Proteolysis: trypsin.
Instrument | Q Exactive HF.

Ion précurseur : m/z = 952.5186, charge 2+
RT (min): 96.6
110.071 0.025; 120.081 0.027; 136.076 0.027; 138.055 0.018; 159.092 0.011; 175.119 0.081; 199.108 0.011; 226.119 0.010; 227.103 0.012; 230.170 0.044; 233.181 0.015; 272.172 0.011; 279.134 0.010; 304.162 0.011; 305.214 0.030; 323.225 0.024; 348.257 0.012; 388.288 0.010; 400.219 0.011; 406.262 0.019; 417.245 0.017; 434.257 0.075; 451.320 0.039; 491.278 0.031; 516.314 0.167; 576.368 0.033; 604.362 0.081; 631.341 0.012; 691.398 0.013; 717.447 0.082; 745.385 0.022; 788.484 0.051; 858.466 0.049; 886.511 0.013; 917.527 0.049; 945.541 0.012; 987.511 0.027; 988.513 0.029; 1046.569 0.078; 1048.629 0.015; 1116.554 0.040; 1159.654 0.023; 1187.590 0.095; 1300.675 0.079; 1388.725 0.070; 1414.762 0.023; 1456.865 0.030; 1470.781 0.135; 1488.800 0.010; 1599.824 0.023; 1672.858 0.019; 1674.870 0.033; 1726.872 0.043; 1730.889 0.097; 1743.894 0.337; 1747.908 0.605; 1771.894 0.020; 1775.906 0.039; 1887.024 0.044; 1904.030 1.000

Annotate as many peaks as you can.
175.119 y1 +R; 304.162 y2 +E; 417.245 y3 +L; 516.314 y4 +V; 631.341 y5 +D; 745.385 y6 +N; 858.466 y7 +I; 987.511 y8 +E; 1116.554 y9 +E; 1187.590 y10 +A; 1300.675 y11 +L; 1470.781 y13 +GL; 434.257 b1 +(tmtpro)-E; 491.278 b2 +G; 604.362 b3 +L; 717.447 b4 +L; 788.484 b5 +A; 917.527 b6 +E; 1046.569 b7 +E; 1159.654 b8 +I; 1388.725 b10 +ND; 400.219 y3-NH3; 406.262 a1; 576.368 a3; 1904.030 p; 305.214 tag ion; 988.513 y8 13C

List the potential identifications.
(tmtpro)-EGLLAEEINDVLER - confident, 99%